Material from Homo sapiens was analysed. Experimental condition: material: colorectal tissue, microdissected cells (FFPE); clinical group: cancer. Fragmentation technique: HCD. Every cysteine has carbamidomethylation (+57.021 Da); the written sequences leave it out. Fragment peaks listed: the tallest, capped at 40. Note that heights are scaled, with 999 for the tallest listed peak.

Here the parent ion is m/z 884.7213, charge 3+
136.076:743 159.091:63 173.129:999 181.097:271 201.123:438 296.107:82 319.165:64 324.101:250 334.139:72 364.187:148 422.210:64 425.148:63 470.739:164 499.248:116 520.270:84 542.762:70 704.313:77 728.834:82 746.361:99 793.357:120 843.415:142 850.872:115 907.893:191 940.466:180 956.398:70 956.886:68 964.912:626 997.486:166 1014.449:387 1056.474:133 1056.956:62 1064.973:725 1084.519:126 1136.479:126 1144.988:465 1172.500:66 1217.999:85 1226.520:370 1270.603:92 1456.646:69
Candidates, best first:
* SIYCTVNNDEGEWSGPPPECRGK - 99%
Modified residues: only the fixed ones
Chemical formula: C111H166N32O40S2
Mass error: +1.5 ppm
Intensity explained: 89%
Cleavages seen: 16 of 22
From protein: Complement decay-accelerating factor (CD55, P08174)
Residues: 264-286
Annotated peaks:
y4: 520.270
y6: 746.361
y7: 843.415
y7++: 422.210
y8: 940.466
y8++: 470.739
y9: 997.486
y9++: 499.248
y10: 1084.519
y10++: 542.762
y11: 1270.603
y13++: 728.834
y14++: 793.357
y15++: 850.872
y16++: 907.893
y17++: 964.912
y18++: 1014.449
y19++: 1064.973
y20++: 1144.988
y21++: 1226.520
b2: 201.123
b3: 364.187
y17-NH3++: 956.398
y20-NH3++: 1136.479
y21-NH3++: 1217.999
a2: 173.129
internal YC-CO: 296.107
internal YC: 324.101
internal YCT: 425.148
imm Y: 136.076
imm W: 159.091